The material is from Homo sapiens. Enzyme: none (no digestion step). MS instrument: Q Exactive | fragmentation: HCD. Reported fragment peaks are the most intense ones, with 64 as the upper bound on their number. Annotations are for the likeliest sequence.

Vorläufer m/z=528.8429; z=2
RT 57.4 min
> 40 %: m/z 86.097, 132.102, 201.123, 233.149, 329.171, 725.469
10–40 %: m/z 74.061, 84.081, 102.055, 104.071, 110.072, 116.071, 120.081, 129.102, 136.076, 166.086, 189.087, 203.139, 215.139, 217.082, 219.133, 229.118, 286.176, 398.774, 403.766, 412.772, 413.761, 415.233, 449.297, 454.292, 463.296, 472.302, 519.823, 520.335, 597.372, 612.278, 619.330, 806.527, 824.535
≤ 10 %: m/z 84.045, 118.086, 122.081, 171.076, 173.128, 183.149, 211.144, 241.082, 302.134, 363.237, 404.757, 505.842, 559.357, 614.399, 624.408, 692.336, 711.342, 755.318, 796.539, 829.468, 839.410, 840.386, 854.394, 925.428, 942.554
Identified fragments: 74.061 (imm. T), 84.045 (imm. E-H2O), 84.081 (imm. K-NH3), 86.097 (imm. L/I), 102.055 (imm. E), 132.102 (y1), 201.123 (a2), 215.139 (y2-H2O), 229.118 (b2), 233.149 (y2), 363.237 (b6++), 403.766 (b7-H2O++), 412.772 (b7++), 454.292 (b8-H2O++), 463.296 (b8++), 520.335 (precursor-NH3++), 597.372 (b5), 725.469 (b6), 796.539 (a7), 806.527 (b7-H2O), 824.535 (b7)
Sequence: VERLVKVTL
Probability correct: 99%
Also possible: n/a
Share of listed intensity explained: 50%
Protein's organism: Homo sapiens
Measured neutral mass: 1055.671 Da
Order not shown by the fragments: V1-E2, R3-V5